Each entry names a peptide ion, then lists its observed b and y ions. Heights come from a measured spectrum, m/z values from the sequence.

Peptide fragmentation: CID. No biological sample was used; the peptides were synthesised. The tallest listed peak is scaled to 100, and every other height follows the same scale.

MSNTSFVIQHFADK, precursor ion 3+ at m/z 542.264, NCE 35
167.092=1 "y3++"
219.080=4 "b2"
262.140=1 "y2"
309.156=1 "y5++"
333.123=1 "b3"
333.177=1 "y3"
373.185=1 "y6++"
429.727=2 "y7++"
434.170=2 "b4"
479.261=3 "y8++"
480.245=2 "y4"
521.202=4 "b5"
552.795=3 "y9++"
596.311=11 "y10++"
617.304=3 "y5"
646.808=14 "b11++"
646.835=14 "y11++"
668.271=1 "b6"
682.327=1 "b12++"
703.857=50 "y12++"
745.363=2 "y6"
747.373=100 "y13++"
767.339=2 "b7"
858.447=2 "y7"
880.423=1 "b8"
957.515=1 "y8"
1008.482=1 "b9"
1104.584=1 "y9"
1145.541=1 "b10"

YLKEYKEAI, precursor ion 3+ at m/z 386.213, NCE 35
132.102=13 "y1"
203.128=3 "b3++"
203.139=3 "y2"
230.642=1 "y4++"
267.650=6 "b4++"
277.155=24 "b2"
312.174=5 "y5++"
332.182=2 "y3"
405.250=2 "b3"
413.229=5 "b6++"
440.742=90 "y7++"
460.277=12 "y4"
477.750=8 "b7++"
497.284=97 "y8++"
513.269=100 "b8++"
534.292=6 "b4"
623.340=7 "y5"
697.356=7 "b5"
752.383=6 "y6"
825.451=1 "b6"
880.477=1 "y7"

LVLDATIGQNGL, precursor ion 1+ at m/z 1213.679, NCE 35
431.225=1 "y4"
441.271=7 "b4"
488.246=18 "y5"
512.308=7 "b5"
601.330=52 "y6"
613.356=33 "b6"
702.378=43 "y7"
726.440=70 "b7"
773.415=18 "y8"
783.461=16 "b8"
888.442=22 "y9"
911.520=73 "b9"
1001.526=51 "y10"
1025.563=100 "b10"
1082.584=76 "b11"
1100.595=42 "y11"

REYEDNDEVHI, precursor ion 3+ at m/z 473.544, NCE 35
225.111=1 "b3++"
249.140=2 "y4++"
269.161=19 "y2"
286.151=6 "b2"
289.632=9 "b4++"
306.653=7 "y5++"
347.146=9 "b5++"
363.674=14 "y6++"
368.229=37 "y3"
404.167=13 "b6++"
421.188=12 "y7++"
449.214=16 "b3"
461.680=100 "b7++"
485.709=2 "y8++"
497.272=24 "y4"
526.202=12 "b8++"
567.241=9 "y9++"
575.736=6 "b9++"
578.257=20 "b4"
612.299=25 "y5"
644.265=14 "b10++"
693.284=11 "b5"
726.342=5 "y6"
807.327=3 "b6"
841.369=3 "y7"
922.354=1 "b7"
970.411=1 "y8"
1051.396=1 "b8"
1133.475=1 "y9"

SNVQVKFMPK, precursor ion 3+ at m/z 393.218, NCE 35
147.113=1 "y1"
188.107=1 "y3++"
202.082=12 "b2"
244.166=3 "y2"
261.641=3 "y4++"
301.151=3 "b3"
325.688=7 "y5++"
375.206=26 "y3"
375.223=26 "y6++"
402.224=1 "b7++"
429.209=1 "b4"
439.252=13 "y7++"
467.744=1 "b8++"
488.786=100 "y8++"
516.271=1 "b9++"
522.274=7 "y4"
528.278=2 "b5"
545.807=16 "y9++"
656.373=1 "b6"
749.438=1 "y6"
803.441=1 "b7"
877.496=1 "y7"
934.482=1 "b8"

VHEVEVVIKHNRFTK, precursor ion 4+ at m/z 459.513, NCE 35
147.113=7 "y1"
198.118=1 "y3++"
222.462=1 "y5+++"
233.126=1 "b4++"
237.135=42 "b2"
248.160=1 "y2"
268.149=2 "y6+++"
276.169=2 "y4++"
297.648=6 "b5++"
333.190=6 "y5++"
347.182=4 "b6++"
348.542=8 "y8+++"
366.177=16 "b3"
381.565=24 "y9+++"
390.893=5 "b10+++"
395.229=13 "y3"
401.720=39 "y6++"
414.587=99 "y10+++"
453.258=9 "b8++"
465.246=16 "b4"
465.767=16 "y7++"
480.941=6 "b12+++"
490.624=21 "y12+++"
517.306=5 "b9++"
522.309=91 "y8++"
533.639=38 "y13+++"
551.330=5 "y4"
563.646=19 "b14+++"
571.843=97 "y9++"
579.325=100 "y14+++"
594.288=50 "b5"
621.378=36 "y10++"
665.373=7 "y5"
685.899=33 "y11++"
693.357=30 "b6"
792.425=8 "b7"
794.441=1 "b13++"
799.954=3 "y13++"
802.432=10 "y6"
905.509=2 "b8"
930.527=1 "y7"
1043.611=1 "y8"
1142.679=1 "y9"

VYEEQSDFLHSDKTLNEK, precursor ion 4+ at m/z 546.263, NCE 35
252.145=1 "y4++"
263.139=23 "b2"
276.155=1 "y2"
283.156=1 "y7+++"
302.669=2 "y5++"
312.166=1 "y8+++"
366.716=1 "y6++"
390.198=1 "y3"
392.182=5 "b3"
424.230=1 "y7++"
444.570=10 "y11+++"
467.746=6 "y8++"
503.282=5 "y4"
511.923=15 "y13+++"
521.224=15 "b4"
526.907=16 "b13+++"
536.275=10 "y9++"
554.609=2 "y14+++"
560.590=1 "b14+++"
592.817=14 "y10++"
597.623=20 "y15+++"
604.330=5 "y5"
649.283=4 "b5"
666.351=17 "y11++"
668.296=2 "b11++"
679.313=5 "b17+++"
694.992=100 "y17+++"
723.865=11 "y12++"
732.425=3 "y6"
736.315=1 "b6"
767.381=27 "y13++"
789.857=1 "b13++"
831.410=13 "y14++"
840.381=1 "b14++"
847.452=1 "y7"
851.342=2 "b7"
895.931=11 "y15++"
896.923=3 "b15++"
934.484=1 "y8"
960.453=1 "y16++"
998.410=1 "b8"
1041.984=1 "y17++"
1111.494=1 "b9"
1184.627=1 "y10"
1248.553=1 "b10"
1335.585=1 "b11"

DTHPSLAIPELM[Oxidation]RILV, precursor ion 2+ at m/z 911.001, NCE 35
344.254=1 "y3"
354.141=10 "b3"
418.219=1 "b8++"
451.194=1 "b4"
500.355=2 "y4"
531.267=1 "b10++"
538.226=3 "b5"
550.331=1 "y9++"
642.391=1 "y11++"
647.391=3 "y5"
651.310=8 "b6"
661.326=1 "b12++"
722.347=24 "b7"
734.434=12 "y13++"
739.377=7 "b13++"
760.475=7 "y6"
795.919=25 "b14++"
802.963=17 "y14++"
835.431=58 "b8"
852.461=42 "b15++"
853.487=36 "y15++"
889.518=3 "y7"
932.484=1 "b9"
986.570=100 "y8"
1061.526=4 "b10"
1099.654=22 "y9"
1170.692=23 "y10"
1174.610=2 "b11"
1283.776=5 "y11"
1321.646=1 "b12"
1370.808=7 "y12"
1467.860=50 "y13"
1477.747=1 "b13"
1590.831=1 "b14"
1604.919=1 "y14"
1703.915=1 "b15"

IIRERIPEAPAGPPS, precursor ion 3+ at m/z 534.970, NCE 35
192.142=1 "b3++"
203.103=6 "y2"
227.175=1 "b2"
300.155=11 "y3"
334.714=1 "b5++"
357.177=3 "y4"
383.277=1 "b3"
391.256=1 "b6++"
428.214=1 "y5"
439.782=1 "b7++"
504.303=2 "b8++"
512.319=1 "b4"
539.822=1 "b9++"
546.296=1 "y11++"
588.348=1 "b10++"
596.304=1 "y7"
610.817=1 "y12++"
623.867=10 "b11++"
652.378=100 "b12++"
688.868=1 "y13++"
700.904=30 "b13++"
745.410=1 "y14++"
822.399=1 "y9"
878.557=1 "b7"
1007.600=1 "b8"

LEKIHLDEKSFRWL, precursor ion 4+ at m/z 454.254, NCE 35
132.102=1 "y1"
186.118=1 "b3++"
207.795=1 "b5+++"
237.645=1 "y3++"
243.134=11 "b2"
245.490=1 "b6+++"
311.179=6 "y4++"
311.190=6 "b5++"
318.181=2 "y2"
326.847=1 "b8+++"
354.695=18 "y5++"
367.732=4 "b6++"
369.545=7 "b9+++"
371.229=2 "b3"
398.549=12 "y9+++"
398.556=12 "b10+++"
418.742=6 "y6++"
425.245=41 "b7++"
444.235=4 "y10+++"
474.282=58 "y3"
481.930=8 "y11+++"
483.264=52 "y7++"
484.313=9 "b4"
489.766=4 "b8++"
499.612=2 "b12+++"
524.628=100 "y12+++"
540.777=11 "y8++"
553.814=36 "b9++"
561.639=97 "b13+++"
597.319=18 "y9++"
597.330=18 "b10++"
621.351=17 "y4"
621.372=17 "b5"
665.849=15 "y10++"
670.864=1 "b11++"
708.383=21 "y5"
722.391=11 "y11++"
734.456=1 "b6"
748.915=1 "b12++"
836.478=1 "y6"
849.483=2 "b7"
965.520=1 "y7"
978.525=2 "b8"
1080.547=1 "y8"
1193.631=1 "y9"
1193.652=1 "b10"

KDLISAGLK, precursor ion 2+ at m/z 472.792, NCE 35
147.113=4 "y1"
238.147=1 "y5++"
244.129=7 "b2"
260.197=2 "y2"
279.168=1 "b5++"
317.218=4 "y3"
343.198=1 "b7++"
351.231=1 "y7++"
357.213=6 "b3"
388.255=4 "y4"
408.745=1 "y8++"
475.287=1 "y5"
557.329=2 "b5"
588.372=22 "y6"
628.366=1 "b6"
685.388=4 "b7"
701.456=43 "y7"
798.472=12 "b8"
816.483=100 "y8"

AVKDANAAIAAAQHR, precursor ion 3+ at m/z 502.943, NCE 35
171.113=5 "b2"
175.119=28 "y1"
243.140=4 "b5++"
256.140=9 "y4++"
291.659=11 "y5++"
299.208=7 "b3"
300.161=7 "b6++"
312.178=14 "y2"
327.178=26 "y6++"
335.680=6 "b7++"
371.198=20 "b8++"
383.720=18 "y7++"
414.235=5 "b4"
419.238=13 "y8++"
440.236=41 "y3"
454.757=20 "y9++"
463.259=17 "b10++"
485.272=100 "b5"
511.274=29 "y4"
534.296=5 "b12++"
547.297=22 "y11++"
582.311=57 "y5"
598.325=9 "b13++"
599.315=8 "b6"
604.810=51 "y12++"
653.348=64 "y6"
666.855=11 "b14++"
668.858=80 "y13++"
670.352=27 "b7"
718.392=6 "y14++"
741.389=39 "b8"
766.432=16 "y7"
837.469=6 "y8"
854.473=14 "b9"
908.506=1 "y9"
925.510=4 "b10"
996.547=1 "b11"
1067.584=1 "b12"
1195.643=1 "b13"
1208.613=1 "y12"